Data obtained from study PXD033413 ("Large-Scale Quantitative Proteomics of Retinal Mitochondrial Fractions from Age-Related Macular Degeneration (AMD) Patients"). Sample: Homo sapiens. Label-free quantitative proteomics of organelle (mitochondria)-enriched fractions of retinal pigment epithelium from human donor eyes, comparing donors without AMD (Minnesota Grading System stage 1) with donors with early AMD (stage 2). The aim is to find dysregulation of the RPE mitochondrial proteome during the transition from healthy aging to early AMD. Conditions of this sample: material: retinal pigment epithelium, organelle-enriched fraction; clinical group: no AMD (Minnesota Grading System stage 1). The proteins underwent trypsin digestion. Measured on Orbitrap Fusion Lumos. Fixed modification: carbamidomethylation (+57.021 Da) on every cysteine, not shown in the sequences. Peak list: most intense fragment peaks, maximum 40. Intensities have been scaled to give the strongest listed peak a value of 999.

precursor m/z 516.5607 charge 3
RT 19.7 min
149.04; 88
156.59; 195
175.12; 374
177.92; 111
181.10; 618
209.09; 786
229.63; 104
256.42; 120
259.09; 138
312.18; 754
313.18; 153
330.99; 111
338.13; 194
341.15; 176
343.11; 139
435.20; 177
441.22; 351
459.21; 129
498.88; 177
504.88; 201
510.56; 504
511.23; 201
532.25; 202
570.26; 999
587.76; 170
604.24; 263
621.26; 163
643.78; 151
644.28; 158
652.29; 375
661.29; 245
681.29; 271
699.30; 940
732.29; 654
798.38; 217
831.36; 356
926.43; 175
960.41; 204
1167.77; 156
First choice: EPEEHQVEEEHR (prob. 99%)
Elemental formula: C63H94N20O26
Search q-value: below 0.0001
Protein match: Golgi integral membrane protein 4 (GOLIM4, O00461)
Location: 329-340
Residues the ladder does not order: E1-P2
Peak annotations:
- y4, 570.26
- y5, 699.30
- b2-H2O, 209.09
- y2, 312.18
- b6-H2O, 732.29
- precursor-H2O³⁺, 510.56
- y10-H2O²⁺, 652.29
- y1, 175.12
- b7-H2O, 831.36
- y3, 441.22
- y5-H2O, 681.29
- b5-H2O, 604.24
- y10²⁺, 661.29
- y6, 798.38
- b8-H2O, 960.41
- y8²⁺, 532.25
- y2²⁺, 156.59
- b3-H2O, 338.13
- y5-H2O²⁺, 341.15
- y7, 926.43
- y9-H2O²⁺, 587.76
- PEEHQ internal, 621.26
- EE internal, 259.09